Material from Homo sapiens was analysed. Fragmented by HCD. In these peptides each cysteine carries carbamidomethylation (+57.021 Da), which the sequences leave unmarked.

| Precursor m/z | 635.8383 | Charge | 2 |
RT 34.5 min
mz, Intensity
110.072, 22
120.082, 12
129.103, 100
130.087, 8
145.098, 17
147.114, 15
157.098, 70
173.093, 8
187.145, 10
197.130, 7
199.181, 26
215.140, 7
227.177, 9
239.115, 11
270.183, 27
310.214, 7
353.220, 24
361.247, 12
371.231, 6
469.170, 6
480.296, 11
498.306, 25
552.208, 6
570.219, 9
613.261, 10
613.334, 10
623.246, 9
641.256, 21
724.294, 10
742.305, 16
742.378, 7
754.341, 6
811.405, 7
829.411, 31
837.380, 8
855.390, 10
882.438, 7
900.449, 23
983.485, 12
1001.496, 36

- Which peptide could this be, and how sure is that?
  (carb)-LITASEDHTLK, confident, 99%

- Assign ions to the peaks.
  129.103: a1
157.098: b1
1001.496: y9
829.411: y7
270.183: b2
498.306: y4
353.220: b3-H2O
900.449: y8
110.072: imm(H)
145.098: TA-CO internal
147.114: y1
983.485: y9-H2O
361.247: y3
480.296: y4-H2O
239.115: HT internal
187.145: IT-CO internal
613.334: y5
130.087: y1-NH3
173.093: TA internal
882.438: y8-H2O
197.130: IT-H2O internal
215.140: IT internal
811.405: y7-H2O
742.378: y6
469.170: SEDH internal
371.231: b3

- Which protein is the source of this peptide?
  Striatin (STRN, O43815), residues 478 to 488.

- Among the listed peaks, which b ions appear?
  b1, b2 and b3.

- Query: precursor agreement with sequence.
  Computed m/z 635.8355, giving +4.4 ppm error.

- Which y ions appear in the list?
  y1, y3, y4, y5, y6, y7, y8 and y9.